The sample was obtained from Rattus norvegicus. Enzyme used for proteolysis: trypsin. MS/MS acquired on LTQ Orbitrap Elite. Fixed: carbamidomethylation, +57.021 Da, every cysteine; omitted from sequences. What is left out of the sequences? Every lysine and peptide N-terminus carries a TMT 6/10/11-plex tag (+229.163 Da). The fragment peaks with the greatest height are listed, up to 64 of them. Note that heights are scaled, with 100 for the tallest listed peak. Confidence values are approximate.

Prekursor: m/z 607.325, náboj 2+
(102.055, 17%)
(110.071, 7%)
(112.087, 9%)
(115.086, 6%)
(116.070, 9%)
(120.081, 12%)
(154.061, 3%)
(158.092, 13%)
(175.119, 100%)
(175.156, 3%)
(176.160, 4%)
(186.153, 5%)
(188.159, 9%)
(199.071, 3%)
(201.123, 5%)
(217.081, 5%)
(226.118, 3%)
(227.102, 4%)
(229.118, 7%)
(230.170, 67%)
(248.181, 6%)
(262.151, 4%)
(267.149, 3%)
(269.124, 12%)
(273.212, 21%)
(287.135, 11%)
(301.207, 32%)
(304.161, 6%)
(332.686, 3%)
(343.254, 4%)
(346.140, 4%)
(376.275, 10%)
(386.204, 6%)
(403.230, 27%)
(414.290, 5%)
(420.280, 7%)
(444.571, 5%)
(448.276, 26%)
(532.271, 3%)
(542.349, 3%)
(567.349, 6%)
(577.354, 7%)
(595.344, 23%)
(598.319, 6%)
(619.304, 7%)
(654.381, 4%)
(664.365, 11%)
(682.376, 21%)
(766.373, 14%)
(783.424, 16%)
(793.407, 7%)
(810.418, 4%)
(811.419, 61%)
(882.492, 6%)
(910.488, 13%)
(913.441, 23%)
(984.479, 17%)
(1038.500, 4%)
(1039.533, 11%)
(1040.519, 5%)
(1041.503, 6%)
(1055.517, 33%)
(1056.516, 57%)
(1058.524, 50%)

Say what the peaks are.
175.119  y1
304.161  y2
403.230  y3
532.271  y4
619.304  y5
766.373  y6
913.441  y7
301.207  b1
448.276  b2
595.344  b3
682.376  b4
811.419  b5
910.488  b6
1039.533  b7
158.092  y1-NH3
287.135  y2-NH3
386.204  y3-NH3
664.365  b4-H2O
793.407  b5-H2O
273.212  a1
420.280  a2
567.349  a3
654.381  a4
783.424  a5
882.492  a6
598.319  parent-H2O^2
199.071  internal SE-H2O
201.123  internal EV-CO
217.081  internal SE
229.118  internal EV
102.055  Imm-E
112.087  Imm-R-NH3
120.081  Imm-F
230.170  whole tag

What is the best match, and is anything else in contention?
AFFSEVER
Match confidence: high